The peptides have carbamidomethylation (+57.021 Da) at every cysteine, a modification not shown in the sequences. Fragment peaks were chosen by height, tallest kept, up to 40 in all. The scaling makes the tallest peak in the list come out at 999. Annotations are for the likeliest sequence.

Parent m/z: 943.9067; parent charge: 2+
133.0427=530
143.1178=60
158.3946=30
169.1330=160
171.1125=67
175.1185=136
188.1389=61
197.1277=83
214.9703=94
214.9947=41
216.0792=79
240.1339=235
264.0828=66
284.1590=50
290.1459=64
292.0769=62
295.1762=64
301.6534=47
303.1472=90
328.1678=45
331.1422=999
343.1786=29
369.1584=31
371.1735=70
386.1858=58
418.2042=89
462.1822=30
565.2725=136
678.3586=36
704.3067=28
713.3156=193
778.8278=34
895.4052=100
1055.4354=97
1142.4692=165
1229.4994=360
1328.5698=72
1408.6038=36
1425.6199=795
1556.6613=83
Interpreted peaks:
| m/z | ion |
|---|---|
| 133.04 | imm C(cam) |
| 143.12 | a2 |
| 169.13 | int. PV-CO |
| 171.11 | b2 |
| 175.12 | y1 |
| 197.13 | int. PV |
| 264.08 | int. CM-CO |
| 284.16 | int. PVS |
| 290.15 | y2 |
| 292.08 | int. CM |
| 303.15 | a3 |
| 328.17 | int. MPV |
| 331.14 | b3 |
| 418.20 | y3 |
| 462.18 | b4 |
| 565.27 | y4 |
| 678.36 | y5 |
| 704.31 | y12-H2O(2+) |
| 713.32 | y12(2+) |
| 778.83 | y13(2+) |
| 895.41 | y7 |
| 1055.44 | y8 |
| 1142.47 | y9 |
| 1229.50 | y10 |
| 1328.57 | y11 |
| 1408.60 | y12-NH3 |
| 1425.62 | y12 |
| 1556.66 | y13 |
Ranking:
1) GLCMPVSSCGCIFQDR (confidence 0.99)
Formula: C76H123N23O25S4; Explained intensity: 85%; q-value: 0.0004; Source protein: Mucin-2 (Fcgbpl1, E9PVG8); Position in protein: 375-390; Organism: Mus musculus; Order not shown by the fragments: G1-L2, G10-C11

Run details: The sample was prepared from Mus musculus. The proteins were cleaved with trypsin. Instrument = Q Exactive HF; fragmentation = HCD.